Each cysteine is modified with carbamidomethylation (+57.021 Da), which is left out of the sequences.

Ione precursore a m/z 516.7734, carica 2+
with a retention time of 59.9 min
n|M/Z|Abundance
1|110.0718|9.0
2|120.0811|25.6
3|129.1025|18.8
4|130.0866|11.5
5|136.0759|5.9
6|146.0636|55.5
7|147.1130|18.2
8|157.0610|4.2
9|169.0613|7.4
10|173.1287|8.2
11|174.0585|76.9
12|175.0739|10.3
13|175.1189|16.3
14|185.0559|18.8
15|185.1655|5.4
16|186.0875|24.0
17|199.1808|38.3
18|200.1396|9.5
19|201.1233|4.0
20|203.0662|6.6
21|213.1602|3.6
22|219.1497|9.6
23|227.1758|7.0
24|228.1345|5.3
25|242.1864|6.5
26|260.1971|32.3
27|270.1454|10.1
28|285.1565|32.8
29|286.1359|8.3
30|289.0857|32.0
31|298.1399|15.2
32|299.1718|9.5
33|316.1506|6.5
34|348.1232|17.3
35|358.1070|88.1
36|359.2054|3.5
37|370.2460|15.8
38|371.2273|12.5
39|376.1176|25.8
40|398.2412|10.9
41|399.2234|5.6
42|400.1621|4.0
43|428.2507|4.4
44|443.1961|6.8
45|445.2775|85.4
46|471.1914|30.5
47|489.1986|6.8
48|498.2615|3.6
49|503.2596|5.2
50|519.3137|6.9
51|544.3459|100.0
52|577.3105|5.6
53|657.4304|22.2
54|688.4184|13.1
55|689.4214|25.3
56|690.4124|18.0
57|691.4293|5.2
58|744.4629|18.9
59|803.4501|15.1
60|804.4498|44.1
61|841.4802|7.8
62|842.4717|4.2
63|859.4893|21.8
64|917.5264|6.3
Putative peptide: (ac)-MDSLVGQIK
Estimated probability: 99%
Close rivals: none in contention
Elemental formula: C44H77N11O15S
Theoretical neutral mass: 1031.5321 Da
Error: +0.1 ppm
Backbone bonds with an ion: 7 of 8
Species: Homo sapiens
Observed mass: 1031.532 Da
Order taken from the database: G6-Q7
Labelled peaks:
y1-H2O: 129.1025
y1-NH3: 130.0866
a1: 146.0636
y1: 147.1130
int(SL-CO): 173.1287
b1: 174.0585
int(DS-H2O): 185.0559
int(LV-CO): 185.1655
int(GQ): 186.0875
int(SL): 201.1233
int(DS): 203.0662
int(LV): 213.1602
y2-H2O: 242.1864
y2: 260.1971
int(VGQ): 285.1565
b2: 289.0857
int(DSL-H2O): 298.1399
int(GQI): 299.1718
int(DSL): 316.1506
a3: 348.1232
b3-H2O: 358.1070
y3-H2O: 370.2460
y3-NH3: 371.2273
b3: 376.1176
int(LVGQ): 398.2412
y4-NH3: 428.2507
y4: 445.2775
b4-H2O: 471.1914
b4: 489.1986
y5: 544.3459
y6: 657.4304
y7: 744.4629
y8-H2O: 841.4802
y8: 859.4893

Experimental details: Sample from Homo sapiens. The peptide ions were fragmented by HCD.